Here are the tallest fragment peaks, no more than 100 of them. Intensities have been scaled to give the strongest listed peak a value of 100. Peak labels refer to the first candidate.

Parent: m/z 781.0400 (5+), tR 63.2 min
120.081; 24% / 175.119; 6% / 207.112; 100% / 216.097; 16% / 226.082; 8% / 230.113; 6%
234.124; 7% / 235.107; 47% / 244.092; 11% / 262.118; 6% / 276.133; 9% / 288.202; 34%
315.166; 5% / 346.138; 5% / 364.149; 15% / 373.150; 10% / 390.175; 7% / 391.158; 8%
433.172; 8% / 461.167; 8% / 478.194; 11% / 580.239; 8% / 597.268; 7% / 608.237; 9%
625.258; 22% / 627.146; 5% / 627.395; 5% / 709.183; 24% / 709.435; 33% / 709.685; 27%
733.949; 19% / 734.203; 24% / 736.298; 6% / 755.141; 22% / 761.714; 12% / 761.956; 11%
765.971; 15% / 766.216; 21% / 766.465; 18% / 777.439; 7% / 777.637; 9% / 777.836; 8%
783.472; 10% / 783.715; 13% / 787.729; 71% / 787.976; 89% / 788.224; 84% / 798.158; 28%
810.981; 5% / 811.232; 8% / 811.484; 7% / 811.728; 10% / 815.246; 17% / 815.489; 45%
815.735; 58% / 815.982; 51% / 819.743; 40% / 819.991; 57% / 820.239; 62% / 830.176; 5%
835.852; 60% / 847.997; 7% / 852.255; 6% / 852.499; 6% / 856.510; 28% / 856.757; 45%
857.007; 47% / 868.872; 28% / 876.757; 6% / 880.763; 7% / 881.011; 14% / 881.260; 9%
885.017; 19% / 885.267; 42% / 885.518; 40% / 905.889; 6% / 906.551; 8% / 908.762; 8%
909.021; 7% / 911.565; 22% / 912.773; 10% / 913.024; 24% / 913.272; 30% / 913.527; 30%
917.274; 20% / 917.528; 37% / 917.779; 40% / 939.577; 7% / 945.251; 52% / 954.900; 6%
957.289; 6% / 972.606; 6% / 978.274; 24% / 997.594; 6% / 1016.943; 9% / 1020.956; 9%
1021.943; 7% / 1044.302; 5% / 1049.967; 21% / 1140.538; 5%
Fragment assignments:
175.119  y1 +R
288.202  y2 +L
235.107  b2 +SF
364.149  b3 +E
478.194  b4 +N
625.258  b5 +F
346.138  b3-H2O
461.167  b4-NH3
608.237  b5-NH3
736.298  b6-NH3
207.112  a2
597.268  a5
777.439  precursor-H2O^5
777.637  precursor-NH3^5
120.081  Imm-F
777.836  precursor-NH3^5 iso1
Matches:
- SFENFQSQVTQVIEGN[Deamidated]AAVVLRSRLKVRVVKELR 20%
- SFENFQSQ[Deamidated]VTQVIEGNAAVVLRSRLKVRVVKELR 10%
- SFENFQSQVTQ[Deamidated]VIEGNAAVVLRSRLKVRVVKELR 10%
- SFENFQ[Deamidated]SQVTQVIEGNAAVVLRSRLKVRVVKELR 10%
Too few site-determining ions to place the modification firmly.
Measured neutral mass: 3900.164 Da

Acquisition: Species of origin: Homo sapiens. Precursors were fragmented using HCD.